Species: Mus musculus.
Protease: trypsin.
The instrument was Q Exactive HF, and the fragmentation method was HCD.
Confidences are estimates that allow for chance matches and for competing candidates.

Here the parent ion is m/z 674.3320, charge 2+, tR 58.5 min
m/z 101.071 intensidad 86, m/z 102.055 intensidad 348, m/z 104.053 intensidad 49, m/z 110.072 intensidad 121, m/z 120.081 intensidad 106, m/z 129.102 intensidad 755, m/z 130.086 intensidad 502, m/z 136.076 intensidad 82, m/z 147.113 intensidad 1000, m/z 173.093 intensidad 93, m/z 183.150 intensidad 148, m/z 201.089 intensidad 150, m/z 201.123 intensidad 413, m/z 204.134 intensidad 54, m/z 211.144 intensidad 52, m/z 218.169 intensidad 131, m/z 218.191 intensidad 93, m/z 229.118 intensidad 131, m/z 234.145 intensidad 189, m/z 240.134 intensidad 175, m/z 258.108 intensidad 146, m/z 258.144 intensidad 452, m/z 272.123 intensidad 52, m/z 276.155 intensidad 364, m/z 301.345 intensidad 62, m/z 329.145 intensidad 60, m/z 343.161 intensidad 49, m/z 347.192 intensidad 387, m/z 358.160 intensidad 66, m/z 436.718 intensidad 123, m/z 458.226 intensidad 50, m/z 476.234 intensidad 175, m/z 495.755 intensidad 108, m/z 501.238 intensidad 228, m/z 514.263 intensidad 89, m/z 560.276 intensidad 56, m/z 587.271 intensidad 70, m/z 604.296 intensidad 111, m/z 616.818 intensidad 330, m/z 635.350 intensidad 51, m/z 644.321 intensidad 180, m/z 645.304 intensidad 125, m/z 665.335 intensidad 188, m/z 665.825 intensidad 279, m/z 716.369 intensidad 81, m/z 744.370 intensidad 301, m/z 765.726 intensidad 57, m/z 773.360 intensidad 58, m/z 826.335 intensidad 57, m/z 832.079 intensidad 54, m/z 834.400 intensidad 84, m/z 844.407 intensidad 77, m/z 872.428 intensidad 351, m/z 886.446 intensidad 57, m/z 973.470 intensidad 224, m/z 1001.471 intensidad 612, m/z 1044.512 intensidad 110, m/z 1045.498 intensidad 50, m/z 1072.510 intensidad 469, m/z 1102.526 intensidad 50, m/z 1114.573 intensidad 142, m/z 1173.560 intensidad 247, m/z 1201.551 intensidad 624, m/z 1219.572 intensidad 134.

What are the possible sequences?
DIERMVQEAEK, 99%

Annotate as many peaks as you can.
101.07 Q immonium, 102.06 E immonium, 104.05 M immonium, 129.10 y1-H2O, 130.09 y1-NH3, 147.11 y1, 173.09 internal EA-CO, 201.09 internal EA, 201.12 a2, 229.12 b2, 258.11 internal QE, 258.14 y2-H2O, 276.16 y2, 329.15 internal QEA, 347.19 y3, 358.16 b3, 436.72 b7++, 458.23 y4-H2O, 476.23 y4, 495.76 y8++, 501.24 b8++, 514.26 b4, 560.28 y9++, 587.27 y5-NH3, 604.30 y5, 616.82 y10++, 645.30 b5, 665.83 prec-NH3++, 744.37 b6, 834.40 y7, 872.43 b7, 973.47 y8-NH3, 1001.47 b8, 1044.51 a9, 1072.51 b9, 1102.53 y9-NH3, 1173.56 a10, 1201.55 b10

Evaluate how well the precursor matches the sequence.
The expected m/z is 674.3323, making the error -0.4 ppm.